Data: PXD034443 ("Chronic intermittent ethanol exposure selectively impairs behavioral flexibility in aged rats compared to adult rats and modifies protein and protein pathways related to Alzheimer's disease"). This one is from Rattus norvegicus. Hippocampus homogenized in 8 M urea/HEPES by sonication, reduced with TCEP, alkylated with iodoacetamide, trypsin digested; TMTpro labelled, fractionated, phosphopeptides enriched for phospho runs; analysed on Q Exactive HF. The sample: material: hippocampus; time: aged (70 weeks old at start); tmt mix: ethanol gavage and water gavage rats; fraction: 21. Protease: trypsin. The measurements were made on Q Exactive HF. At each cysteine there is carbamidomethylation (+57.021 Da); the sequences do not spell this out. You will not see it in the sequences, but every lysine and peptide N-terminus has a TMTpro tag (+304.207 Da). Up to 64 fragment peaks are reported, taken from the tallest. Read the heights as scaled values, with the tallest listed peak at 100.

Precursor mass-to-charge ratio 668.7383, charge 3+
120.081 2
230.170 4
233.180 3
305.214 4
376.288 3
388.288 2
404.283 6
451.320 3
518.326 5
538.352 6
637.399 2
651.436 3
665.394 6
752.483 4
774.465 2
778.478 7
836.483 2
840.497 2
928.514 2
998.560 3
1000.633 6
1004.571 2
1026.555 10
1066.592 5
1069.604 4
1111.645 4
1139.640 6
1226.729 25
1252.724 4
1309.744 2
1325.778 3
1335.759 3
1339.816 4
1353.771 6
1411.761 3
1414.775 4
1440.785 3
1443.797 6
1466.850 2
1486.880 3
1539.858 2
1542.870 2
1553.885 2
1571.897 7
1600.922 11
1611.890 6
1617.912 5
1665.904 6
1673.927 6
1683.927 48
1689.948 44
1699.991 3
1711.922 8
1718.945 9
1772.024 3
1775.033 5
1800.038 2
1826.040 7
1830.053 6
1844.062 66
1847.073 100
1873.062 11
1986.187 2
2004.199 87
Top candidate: VNFLPEIITLSK and a sodium ion in place of a proton (+21.982 Da), position not fixed by the fragments (90%)
Fragment ions: 2004.199: p, 1226.729: y8, 1600.922: y11, 1026.555: b6, 778.478: b4, 665.394: b3, 538.352: y2, 1139.640: b7, 1353.771: b9, 404.283: b1, 518.326: b2, 752.483: y4, 305.214: intact tag, 1339.816: y9, 1111.645: a7, 1252.724: b8, 451.320: y1, 651.436: y3, 1486.880: y10, 998.560: a6, 376.288: a1, 1335.759: b9-H2O, 1325.778: a9, 120.081: imm(F), 1553.885: b11, 637.399: a3, 1466.850: b10